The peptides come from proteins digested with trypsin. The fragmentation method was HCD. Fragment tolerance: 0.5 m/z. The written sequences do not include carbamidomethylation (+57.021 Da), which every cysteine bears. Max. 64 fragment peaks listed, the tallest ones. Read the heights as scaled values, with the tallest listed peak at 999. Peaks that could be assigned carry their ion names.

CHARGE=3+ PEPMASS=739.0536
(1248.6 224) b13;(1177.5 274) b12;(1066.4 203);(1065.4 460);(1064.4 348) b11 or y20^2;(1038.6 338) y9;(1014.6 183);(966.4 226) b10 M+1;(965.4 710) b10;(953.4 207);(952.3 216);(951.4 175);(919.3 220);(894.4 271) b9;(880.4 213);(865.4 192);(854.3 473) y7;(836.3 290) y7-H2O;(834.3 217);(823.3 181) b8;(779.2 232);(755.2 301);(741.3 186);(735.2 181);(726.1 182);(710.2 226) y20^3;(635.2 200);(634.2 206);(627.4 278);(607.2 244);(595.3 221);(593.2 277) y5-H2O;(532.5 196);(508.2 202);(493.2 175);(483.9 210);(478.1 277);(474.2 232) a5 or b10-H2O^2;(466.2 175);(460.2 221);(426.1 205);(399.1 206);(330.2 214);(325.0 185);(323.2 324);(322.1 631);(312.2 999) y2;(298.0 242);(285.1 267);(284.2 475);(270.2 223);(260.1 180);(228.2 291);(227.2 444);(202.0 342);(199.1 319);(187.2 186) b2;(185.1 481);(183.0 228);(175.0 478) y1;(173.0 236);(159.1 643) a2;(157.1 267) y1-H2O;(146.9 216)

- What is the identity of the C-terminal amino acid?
  Arginine, written R.

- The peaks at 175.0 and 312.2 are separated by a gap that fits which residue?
  The match is histidine (H): gap 137.2, residue mass 137.1.

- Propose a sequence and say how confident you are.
  SVDEAALHAAVIAINEAIDHR (secure, 99%)

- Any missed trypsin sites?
  No site was missed.

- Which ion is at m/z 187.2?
  The peak at m/z 187.2 is b2: the first 2 residues (SV), charge 1+.

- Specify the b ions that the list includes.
  b2, b8, b9, b10, b12 and b13.

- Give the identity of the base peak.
  The ion y2 accounts for m/z 312.2: the last 2 residues (HR), charge 1+.